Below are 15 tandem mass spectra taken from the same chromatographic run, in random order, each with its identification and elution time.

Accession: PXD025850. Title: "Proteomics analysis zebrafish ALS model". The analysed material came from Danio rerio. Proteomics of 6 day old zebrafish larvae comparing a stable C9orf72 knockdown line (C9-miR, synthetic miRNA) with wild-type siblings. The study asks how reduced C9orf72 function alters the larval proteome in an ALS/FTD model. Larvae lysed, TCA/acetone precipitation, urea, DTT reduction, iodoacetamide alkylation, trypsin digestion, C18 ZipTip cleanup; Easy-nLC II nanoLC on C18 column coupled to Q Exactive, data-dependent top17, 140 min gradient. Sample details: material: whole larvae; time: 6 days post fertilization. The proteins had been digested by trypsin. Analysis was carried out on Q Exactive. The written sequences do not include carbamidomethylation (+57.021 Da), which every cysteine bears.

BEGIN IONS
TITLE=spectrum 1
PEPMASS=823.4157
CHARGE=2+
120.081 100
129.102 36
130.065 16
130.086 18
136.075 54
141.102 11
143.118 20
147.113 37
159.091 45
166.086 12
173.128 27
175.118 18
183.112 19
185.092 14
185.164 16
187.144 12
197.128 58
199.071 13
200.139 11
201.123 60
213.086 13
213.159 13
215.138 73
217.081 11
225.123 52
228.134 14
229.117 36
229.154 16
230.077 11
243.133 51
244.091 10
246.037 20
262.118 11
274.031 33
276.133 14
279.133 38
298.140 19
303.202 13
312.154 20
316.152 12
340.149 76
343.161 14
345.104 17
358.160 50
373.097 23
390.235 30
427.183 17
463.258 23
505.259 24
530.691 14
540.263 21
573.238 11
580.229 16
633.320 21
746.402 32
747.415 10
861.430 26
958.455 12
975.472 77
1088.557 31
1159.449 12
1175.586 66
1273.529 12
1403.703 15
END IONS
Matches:
* ELDLSINDLQDSGVK (confidence 99%)
Peak assignments: 975.472: y9, 340.149: b3-H2O, 215.138: a2, 1175.586: y11, 201.123: LS internal, 225.123: b2-H2O, 243.133: b2, 358.160: b3, 147.113: y1, 129.102: y1-H2O, 229.117: LD internal, 746.402: y7, 1088.557: y10, 390.235: y4, 173.128: LS-CO internal, 861.430: y8, 505.259: y5, 540.263: b5-H2O, 633.320: y6, 183.112: LS-H2O internal, 298.140: DLS-H2O internal, 130.086: y1-NH3, 229.154: y2-NH3, 1403.703: y13, 228.134: IN internal, 343.161: IND internal, 303.202: y3, 316.152: DLS internal, 200.139: IN-CO internal, 230.077: ND internal, 244.091: QD internal
tR = 90.5 min

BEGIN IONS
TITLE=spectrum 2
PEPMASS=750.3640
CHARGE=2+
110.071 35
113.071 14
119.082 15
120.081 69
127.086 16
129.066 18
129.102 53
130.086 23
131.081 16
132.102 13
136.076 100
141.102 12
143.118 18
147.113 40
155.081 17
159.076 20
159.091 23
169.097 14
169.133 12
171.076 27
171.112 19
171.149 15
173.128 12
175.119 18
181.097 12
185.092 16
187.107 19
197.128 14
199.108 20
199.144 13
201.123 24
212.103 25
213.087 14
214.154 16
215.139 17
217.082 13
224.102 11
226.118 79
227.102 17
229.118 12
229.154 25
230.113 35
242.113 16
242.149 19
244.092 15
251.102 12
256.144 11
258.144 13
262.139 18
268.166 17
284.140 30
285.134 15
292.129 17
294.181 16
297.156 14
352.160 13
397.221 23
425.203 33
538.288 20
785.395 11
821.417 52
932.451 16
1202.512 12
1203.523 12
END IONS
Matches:
* ASTQYQPWIYDK (confidence 99%)
Peak assignments: 136.076: Imm-Y, 129.102: y1-H2O, 821.417: y6, 147.113: y1, 425.203: y3, 130.086: y1-NH3, 159.091: Imm-W, 397.221: PWI internal, 159.076: b2, 538.288: y4, 262.139: y2, 932.451: y7-NH3, 242.113: b3-H2O, 131.081: a2
tR = 74.5 min

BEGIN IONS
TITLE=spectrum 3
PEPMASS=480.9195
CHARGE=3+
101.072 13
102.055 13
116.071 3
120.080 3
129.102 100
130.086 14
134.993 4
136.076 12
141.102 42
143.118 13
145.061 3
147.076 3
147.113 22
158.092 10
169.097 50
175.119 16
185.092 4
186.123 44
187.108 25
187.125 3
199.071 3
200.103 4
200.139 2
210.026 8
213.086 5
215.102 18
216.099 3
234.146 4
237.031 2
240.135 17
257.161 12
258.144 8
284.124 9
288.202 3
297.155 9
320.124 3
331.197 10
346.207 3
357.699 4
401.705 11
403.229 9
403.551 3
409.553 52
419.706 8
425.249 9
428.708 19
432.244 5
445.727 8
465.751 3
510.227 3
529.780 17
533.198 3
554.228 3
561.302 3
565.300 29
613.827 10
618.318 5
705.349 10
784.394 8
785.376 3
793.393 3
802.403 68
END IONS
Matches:
* VDPAAGKPSGSAGAQK (confidence 99%)
Peak assignments: 129.102: y1-H2O, 802.403: y9, 409.553: y14(3+), 565.300: y13(2+), 187.108: a2, 147.113: y1, 215.102: b2, 240.135: PAA internal, 529.780: y12(2+), 130.086: y1-NH3, 101.072: Imm-Q, 257.161: y2-H2O, 401.705: y9(2+), 613.827: y14(2+), 705.349: y8, 297.155: PAAG internal, 403.229: y4, 284.124: DPA internal, 425.249: PAAGK internal, 784.394: y9-H2O, 258.144: y2-NH3, 618.318: y7, 200.103: AAG internal, 216.099: GSA internal, 561.302: y6, 785.376: y9-NH3, 346.207: y3, 465.751: y10(2+)
tR = 27.6 min

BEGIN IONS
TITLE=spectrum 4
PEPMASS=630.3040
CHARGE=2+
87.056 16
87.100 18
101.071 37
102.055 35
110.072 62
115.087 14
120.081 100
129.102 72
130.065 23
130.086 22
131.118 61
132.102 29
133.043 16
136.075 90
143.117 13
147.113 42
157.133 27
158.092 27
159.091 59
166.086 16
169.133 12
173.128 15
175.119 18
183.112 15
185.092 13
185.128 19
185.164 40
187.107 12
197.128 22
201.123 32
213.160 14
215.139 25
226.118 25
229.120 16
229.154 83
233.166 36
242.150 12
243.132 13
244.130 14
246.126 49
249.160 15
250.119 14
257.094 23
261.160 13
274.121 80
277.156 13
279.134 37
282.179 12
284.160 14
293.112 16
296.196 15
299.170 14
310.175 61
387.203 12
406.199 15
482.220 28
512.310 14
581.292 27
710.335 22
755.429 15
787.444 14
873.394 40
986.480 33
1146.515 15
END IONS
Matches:
* ICLYEVGDYK (confidence 99%)
Peak assignments: 136.075: Imm-Y, 274.121: b2, 129.102: y1-H2O, 310.175: y2, 246.126: a2, 147.113: y1, 873.394: y7, 102.055: Imm-E, 986.480: y8, 482.220: y4, 581.292: y5, 130.086: y1-NH3, 710.335: y6, 133.043: Imm-C(cam), 406.199: LYE internal, 1146.515: y9, 387.203: b3
tR = 78.3 min

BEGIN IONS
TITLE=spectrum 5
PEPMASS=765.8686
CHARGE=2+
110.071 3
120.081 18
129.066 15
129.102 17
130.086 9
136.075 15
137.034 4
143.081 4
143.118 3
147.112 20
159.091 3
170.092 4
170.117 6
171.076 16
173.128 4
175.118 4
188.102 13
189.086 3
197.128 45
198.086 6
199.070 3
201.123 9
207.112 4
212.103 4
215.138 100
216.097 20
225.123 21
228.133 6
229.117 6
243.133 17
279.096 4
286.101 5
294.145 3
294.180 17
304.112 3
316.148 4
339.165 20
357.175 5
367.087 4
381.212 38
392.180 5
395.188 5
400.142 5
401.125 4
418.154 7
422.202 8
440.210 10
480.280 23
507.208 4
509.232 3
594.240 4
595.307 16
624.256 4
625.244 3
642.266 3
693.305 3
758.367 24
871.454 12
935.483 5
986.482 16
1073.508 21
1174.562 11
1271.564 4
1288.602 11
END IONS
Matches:
* EINTSDIYDVSFK (confidence 99%)
Peak assignments: 215.138: a2, 381.212: y3, 758.367: y6, 480.280: y4, 1073.508: y9, 225.123: b2-H2O, 216.097: NT internal, 147.112: y1, 339.165: b3-H2O, 120.081: Imm-F, 243.133: b2, 129.102: y1-H2O, 294.180: y2, 986.482: y8, 595.307: y5, 171.076: TS-H2O internal, 136.075: Imm-Y, 188.102: NT-CO internal, 871.454: y7, 1288.602: y11, 1174.562: y10, 440.210: b4-H2O, 201.123: DI-CO internal, 130.086: y1-NH3, 418.154: NTSD internal, 198.086: NT-H2O internal, 228.133: IN internal, 229.117: DI internal, 357.175: b3, 286.101: TSD-H2O internal, 392.180: DIY internal, 316.148: SDI internal, 1271.564: y11-NH3, 507.208: DIYD internal, 279.096: YD internal, 189.086: TS internal, 304.112: TSD internal, 642.266: b6-H2O
tR = 87.6 min

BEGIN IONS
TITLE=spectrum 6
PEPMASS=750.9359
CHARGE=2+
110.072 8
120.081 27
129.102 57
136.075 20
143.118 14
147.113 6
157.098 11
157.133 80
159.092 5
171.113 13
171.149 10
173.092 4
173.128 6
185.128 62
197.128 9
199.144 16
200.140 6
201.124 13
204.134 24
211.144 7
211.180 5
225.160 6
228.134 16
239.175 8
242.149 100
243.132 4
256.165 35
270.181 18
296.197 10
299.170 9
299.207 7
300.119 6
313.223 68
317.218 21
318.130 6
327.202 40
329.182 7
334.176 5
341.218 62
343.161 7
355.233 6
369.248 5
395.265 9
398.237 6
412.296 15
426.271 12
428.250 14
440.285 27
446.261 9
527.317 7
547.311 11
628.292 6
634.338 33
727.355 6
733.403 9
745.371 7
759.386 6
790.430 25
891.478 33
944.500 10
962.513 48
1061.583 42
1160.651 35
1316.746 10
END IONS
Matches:
* AIGVVVATGVSTEIGK (confidence 99%)
Peak assignments: 242.149: b3, 157.133: a2, 313.223: a4, 341.218: b4, 185.128: b2, 129.102: y1-H2O, 962.513: y10, 1061.583: y11, 1160.651: y12, 256.165: GVV internal, 891.478: y9, 634.338: y6, 440.285: b5, 790.430: y8, 204.134: y2, 317.218: y3, 270.181: IGV internal, 199.144: VV internal, 428.250: y4-H2O, 143.118: IG-CO internal, 171.113: IG internal, 157.098: GV internal, 547.311: y5, 171.149: VV-CO internal, 944.500: y10-H2O, 1316.746: y14, 446.261: y4, 733.403: y7, 329.182: VATG internal, 299.207: y3-H2O, 300.119: STE-H2O internal, 147.113: y1, 355.233: GVVV internal, 318.130: STE internal, 369.248: IGVV internal, 243.132: EI internal, 173.092: AT internal
tR = 83.2 min

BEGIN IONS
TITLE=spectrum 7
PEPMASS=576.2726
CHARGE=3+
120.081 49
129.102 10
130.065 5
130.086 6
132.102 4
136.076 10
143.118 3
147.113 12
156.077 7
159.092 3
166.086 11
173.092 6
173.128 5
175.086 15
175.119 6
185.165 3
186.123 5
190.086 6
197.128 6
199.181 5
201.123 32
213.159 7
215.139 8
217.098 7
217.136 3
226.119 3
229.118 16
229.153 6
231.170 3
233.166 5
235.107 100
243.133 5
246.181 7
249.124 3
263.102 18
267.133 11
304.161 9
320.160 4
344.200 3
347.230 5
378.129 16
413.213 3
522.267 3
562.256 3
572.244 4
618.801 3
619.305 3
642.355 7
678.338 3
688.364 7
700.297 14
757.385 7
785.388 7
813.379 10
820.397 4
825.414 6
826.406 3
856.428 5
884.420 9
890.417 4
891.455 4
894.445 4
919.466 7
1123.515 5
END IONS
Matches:
* DFDIIDNHDGTHTVK (confidence 99%)
Peak assignments: 235.107: a2, 120.081: Imm-F, 201.123: TV internal, 263.102: b2, 229.118: DI internal, 378.129: b3, 147.113: y1, 129.102: y1-H2O, 642.355: y6, 757.385: y7, 246.181: y2, 130.086: y1-NH3, 229.153: y2-NH3, 347.230: y3, 173.128: TV-CO internal, 1123.515: y10, 894.445: y8, 562.256: y10(2+), 619.305: y11(2+) M+1, 618.801: y11(2+)
tR = 65.5 min

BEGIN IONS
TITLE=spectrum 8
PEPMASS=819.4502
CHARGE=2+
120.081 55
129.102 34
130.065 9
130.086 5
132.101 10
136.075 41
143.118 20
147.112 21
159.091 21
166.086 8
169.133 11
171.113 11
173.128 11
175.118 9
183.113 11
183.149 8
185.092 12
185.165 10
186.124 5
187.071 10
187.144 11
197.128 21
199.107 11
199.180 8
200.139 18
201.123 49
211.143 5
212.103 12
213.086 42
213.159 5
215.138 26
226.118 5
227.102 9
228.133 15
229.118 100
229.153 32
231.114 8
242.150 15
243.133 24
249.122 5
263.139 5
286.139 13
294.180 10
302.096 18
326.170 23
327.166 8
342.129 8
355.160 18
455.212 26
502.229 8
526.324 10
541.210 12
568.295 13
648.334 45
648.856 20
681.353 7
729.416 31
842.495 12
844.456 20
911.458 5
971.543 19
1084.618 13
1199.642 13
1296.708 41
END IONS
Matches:
* VEIPDIELPDELKK (confidence 99%)
Peak assignments: 229.118: b2, 201.123: a2, 1296.708: y11, 129.102: y1-H2O, 729.416: y6, 455.212: EIPD internal, 326.170: IPD internal, 147.112: y1, 648.856: y11(2+), 971.543: y8, 568.295: PDIEL internal, 1199.642: y10, 1084.618: y9, 842.495: y7, 342.129: PDE internal, 130.086: y1-NH3
tR = 94.9 min

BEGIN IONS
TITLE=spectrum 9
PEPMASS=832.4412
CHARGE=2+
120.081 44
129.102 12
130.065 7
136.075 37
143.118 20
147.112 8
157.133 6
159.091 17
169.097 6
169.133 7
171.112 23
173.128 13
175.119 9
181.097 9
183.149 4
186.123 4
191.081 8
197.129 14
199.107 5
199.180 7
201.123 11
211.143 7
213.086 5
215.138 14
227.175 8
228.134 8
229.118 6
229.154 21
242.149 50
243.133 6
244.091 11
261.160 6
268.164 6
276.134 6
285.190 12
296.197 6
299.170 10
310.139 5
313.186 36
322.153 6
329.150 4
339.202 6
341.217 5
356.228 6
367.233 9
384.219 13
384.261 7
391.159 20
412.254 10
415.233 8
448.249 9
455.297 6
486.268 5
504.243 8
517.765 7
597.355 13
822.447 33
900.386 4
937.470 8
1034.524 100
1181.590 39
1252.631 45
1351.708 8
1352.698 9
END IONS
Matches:
* GLAAVAFPDGAFVSVSR (confidence 99%)
Peak assignments: 1034.524: y10, 242.149: b3, 1252.631: y12, 120.081: Imm-F, 1181.590: y11, 313.186: b4, 822.447: y8, 171.112: b2, 143.118: a2, 391.159: DGAF internal, 285.190: a4, 244.091: DGA internal, 412.254: b5, 175.119: y1, 448.249: y4, 415.233: VAFP internal, 937.470: y9, 384.261: a5, 517.765: y10(2+), 276.134: GAF internal, 213.086: PD internal
tR = 101.1 min

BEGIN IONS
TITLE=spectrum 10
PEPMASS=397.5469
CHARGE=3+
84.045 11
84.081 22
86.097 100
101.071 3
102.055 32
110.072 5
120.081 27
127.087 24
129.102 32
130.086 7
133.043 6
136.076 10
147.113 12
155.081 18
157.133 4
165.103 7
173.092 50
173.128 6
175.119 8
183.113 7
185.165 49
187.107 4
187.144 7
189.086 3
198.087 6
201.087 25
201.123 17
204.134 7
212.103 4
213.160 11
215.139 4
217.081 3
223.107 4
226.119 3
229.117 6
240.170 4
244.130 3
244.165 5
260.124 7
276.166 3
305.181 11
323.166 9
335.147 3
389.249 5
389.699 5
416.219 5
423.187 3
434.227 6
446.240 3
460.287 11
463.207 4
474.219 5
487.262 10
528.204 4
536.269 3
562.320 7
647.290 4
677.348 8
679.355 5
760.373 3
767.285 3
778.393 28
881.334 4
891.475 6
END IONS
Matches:
* AEVITDKETGK (confidence 99%)
Peak assignments: 86.097: Imm-L/I, 173.092: a2, 185.165: VI-CO internal, 102.055: Imm-E, 129.102: y1-H2O, 778.393: y7, 201.087: b2, 84.081: Imm-K-NH3, 201.123: EV-CO internal, 147.113: y1, 84.045: Imm-E-H2O, 213.160: VI internal, 305.181: y3, 487.262: y9-NH3(2+), 677.348: y6, 204.134: y2, 187.144: IT-CO internal, 130.086: y1-NH3, 562.320: y5, 891.475: y8, 229.117: EV internal, 434.227: y4, 474.219: TDKE internal, 389.699: y7(2+), 416.219: y4-H2O, 187.107: y2-NH3, 215.139: IT internal, 446.240: y8(2+), 760.373: y7-H2O, 217.081: TD internal, 189.086: TD-CO internal, 244.130: DK internal
tR = 33.9 min

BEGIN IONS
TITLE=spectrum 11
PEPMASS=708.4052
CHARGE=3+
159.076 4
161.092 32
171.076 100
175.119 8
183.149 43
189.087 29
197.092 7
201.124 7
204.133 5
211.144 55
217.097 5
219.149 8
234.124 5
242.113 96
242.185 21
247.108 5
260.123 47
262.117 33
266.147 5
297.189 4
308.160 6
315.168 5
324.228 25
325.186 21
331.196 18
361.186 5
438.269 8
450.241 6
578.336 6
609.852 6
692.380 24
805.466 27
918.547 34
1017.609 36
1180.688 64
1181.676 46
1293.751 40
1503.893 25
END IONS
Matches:
* TSAVFNPIIYVLLNKQFR (confidence 99%)
Peak assignments: 171.076: b2-H2O, 242.113: b3-H2O, 1180.688: y9, 211.144: PI internal, 260.123: b3, 183.149: PI-CO internal, 1293.751: y10, 1017.609: y8, 918.547: y7, 262.117: FN internal, 161.092: a2, 189.087: b2, 805.466: y6, 1503.893: y12, 324.228: PII internal, 692.380: y5, 325.186: NPI internal, 438.269: NPII internal, 175.119: y1, 578.336: y4, 450.241: y3, 234.124: FN-CO internal, 361.186: VFN internal, 159.076: SA internal
tR = 131.5 min

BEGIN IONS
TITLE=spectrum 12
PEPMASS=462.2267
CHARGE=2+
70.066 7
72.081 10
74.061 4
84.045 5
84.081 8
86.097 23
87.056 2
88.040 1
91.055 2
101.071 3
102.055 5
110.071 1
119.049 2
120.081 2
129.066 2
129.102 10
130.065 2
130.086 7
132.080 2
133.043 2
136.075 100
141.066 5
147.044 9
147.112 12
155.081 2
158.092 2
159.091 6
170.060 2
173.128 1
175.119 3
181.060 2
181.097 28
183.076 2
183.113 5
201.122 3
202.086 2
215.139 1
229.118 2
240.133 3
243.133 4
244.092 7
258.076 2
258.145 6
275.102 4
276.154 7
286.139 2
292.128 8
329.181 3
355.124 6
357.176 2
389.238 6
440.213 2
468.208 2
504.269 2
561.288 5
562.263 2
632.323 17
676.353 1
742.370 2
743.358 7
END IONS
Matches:
* YQAGDLEK (confidence 99%)
Peak assignments: 136.075: Imm-Y, 86.097: Imm-L/I, 632.323: y6, 147.112: y1, 129.102: y1-H2O, 84.081: Imm-K-NH3, 292.128: b2, 244.092: AGD internal, 276.154: y2, 130.086: y1-NH3, 743.358: y7-NH3, 389.238: y3, 258.145: y2-H2O, 561.288: y5, 84.045: Imm-E-H2O, 102.055: Imm-E, 243.133: LE internal, 275.102: b2-NH3, 101.071: Imm-Q, 201.122: DL-CO internal, 357.176: AGDL internal, 286.139: GDL internal, 504.269: y4, 742.370: y7-H2O, 129.066: AG internal, 229.118: DL internal, 88.040: Imm-D, 215.139: LE-CO internal
tR = 40.9 min

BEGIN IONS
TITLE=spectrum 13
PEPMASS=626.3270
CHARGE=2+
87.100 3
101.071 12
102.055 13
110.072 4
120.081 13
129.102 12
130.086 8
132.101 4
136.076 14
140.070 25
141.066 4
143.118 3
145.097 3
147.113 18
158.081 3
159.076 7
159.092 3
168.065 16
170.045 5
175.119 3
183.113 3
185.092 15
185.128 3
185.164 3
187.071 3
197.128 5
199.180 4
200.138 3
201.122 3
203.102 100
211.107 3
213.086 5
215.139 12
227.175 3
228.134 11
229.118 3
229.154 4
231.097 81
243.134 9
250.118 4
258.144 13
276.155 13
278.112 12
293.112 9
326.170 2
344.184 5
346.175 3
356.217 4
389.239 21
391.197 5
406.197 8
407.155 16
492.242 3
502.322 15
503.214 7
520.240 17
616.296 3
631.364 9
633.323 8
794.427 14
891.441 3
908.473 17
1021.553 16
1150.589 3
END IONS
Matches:
* TELNYEILEK (confidence 99%)
Peak assignments: 203.102: a2, 231.097: b2, 389.239: y3, 147.113: y1, 520.240: ELNY internal, 908.473: y7, 1021.553: y8, 407.155: NYE internal, 502.322: y4, 136.076: Imm-Y, 794.427: y6, 276.155: y2, 102.055: Imm-E, 258.144: y2-H2O, 129.102: y1-H2O, 278.112: NY internal, 215.139: EL-CO internal, 228.134: LN internal, 293.112: YE internal, 631.364: y5, 243.134: EL internal, 130.086: y1-NH3, 406.197: YEI internal, 391.197: LNY internal, 344.184: b3, 213.086: b2-H2O, 199.180: IL-CO internal, 250.118: NY-CO internal, 356.217: EIL internal, 891.441: y7-NH3, 227.175: IL internal, 200.138: LN-CO internal, 1150.589: y9, 326.170: b3-H2O
tR = 79.0 min

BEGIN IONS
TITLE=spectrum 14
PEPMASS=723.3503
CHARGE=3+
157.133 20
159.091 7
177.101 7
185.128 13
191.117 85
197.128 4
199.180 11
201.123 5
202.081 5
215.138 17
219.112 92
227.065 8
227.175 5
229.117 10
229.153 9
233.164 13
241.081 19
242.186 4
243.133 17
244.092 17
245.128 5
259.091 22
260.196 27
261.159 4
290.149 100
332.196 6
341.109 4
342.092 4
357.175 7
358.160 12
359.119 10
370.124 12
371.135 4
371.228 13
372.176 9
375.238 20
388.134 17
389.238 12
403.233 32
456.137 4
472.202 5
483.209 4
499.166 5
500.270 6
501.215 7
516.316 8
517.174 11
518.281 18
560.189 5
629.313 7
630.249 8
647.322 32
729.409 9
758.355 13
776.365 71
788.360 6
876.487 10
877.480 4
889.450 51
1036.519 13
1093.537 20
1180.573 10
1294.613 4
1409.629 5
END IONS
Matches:
* AFAIIDQDNSGFIEEEELK (confidence 99%)
Peak assignments: 290.149: b3, 219.112: b2, 191.117: a2, 776.365: y6, 889.450: y7, 403.233: b4, 647.322: y5, 260.196: y2, 259.091: EE internal, 157.133: AI-CO internal, 375.238: a4, 1093.537: y9, 241.081: EE-H2O internal, 518.281: y4, 388.134: EEE internal, 244.092: DQ internal, 215.138: IE-CO internal, 243.133: IE internal, 1036.519: y8, 758.355: y6-H2O, 185.128: AI internal, 371.228: y3-H2O, 233.164: FI-CO internal, 370.124: EEE-H2O internal, 389.238: y3, 517.174: EEEE internal, 199.180: II-CO internal, 229.117: ID internal, 359.119: DQD internal, 1180.573: y10, 372.176: IEE internal, 516.316: b5, 357.175: IDQ internal, 629.313: y5-H2O, 501.215: IEEE internal, 500.270: y4-H2O, 332.196: FAI internal, 472.202: IDQD internal, 227.175: II internal, 202.081: NS internal, 1409.629: y12, 201.123: ID-CO internal, 261.159: FI internal, 242.186: y2-H2O, 1294.613: y11
tR = 99.8 min

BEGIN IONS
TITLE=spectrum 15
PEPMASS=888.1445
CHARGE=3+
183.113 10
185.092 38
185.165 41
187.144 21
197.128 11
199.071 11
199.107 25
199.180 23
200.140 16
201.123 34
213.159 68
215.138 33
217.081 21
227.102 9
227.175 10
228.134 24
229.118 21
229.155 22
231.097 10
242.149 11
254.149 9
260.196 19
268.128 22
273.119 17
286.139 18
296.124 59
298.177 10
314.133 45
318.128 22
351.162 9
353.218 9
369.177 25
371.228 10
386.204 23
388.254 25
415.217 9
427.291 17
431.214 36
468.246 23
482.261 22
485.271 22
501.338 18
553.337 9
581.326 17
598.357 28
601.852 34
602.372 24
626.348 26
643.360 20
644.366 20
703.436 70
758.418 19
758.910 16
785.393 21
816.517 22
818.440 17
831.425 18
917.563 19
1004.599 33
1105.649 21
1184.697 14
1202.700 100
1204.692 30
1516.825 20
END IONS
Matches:
* VLSANIYGISEPSEPTSTITTLQLK (confidence 99%)
Peak assignments: 1202.700: y11, 703.436: y6, 213.159: b2, 296.124: SEP-H2O internal, 314.133: SEP internal, 185.165: a2, 185.092: PS internal, 601.852: y11(2+), 201.123: LS internal, 215.138: TI internal, 1004.599: y9, 598.357: b6, 199.107: PT internal, 388.254: y3, 228.134: NI internal, 468.246: b5-NH3, 386.204: LSAN internal, 485.271: b5, 268.128: PTS-H2O internal, 816.517: y7, 217.081: SE internal, 1105.649: y10, 187.144: TI-CO internal, 917.563: y8, 260.196: y2, 758.418: y14(2+), 286.139: PTS internal, 501.338: y4, 818.440: b8, 581.326: b6-NH3, 273.119: SAN internal, 200.140: NI-CO internal, 1184.697: y11-H2O, 197.128: TI-H2O internal, 199.071: SE-H2O internal, 242.149: LQ internal, 183.113: LS-H2O internal, 371.228: b4, 353.218: b4-H2O, 227.102: EP internal
tR = 102.0 min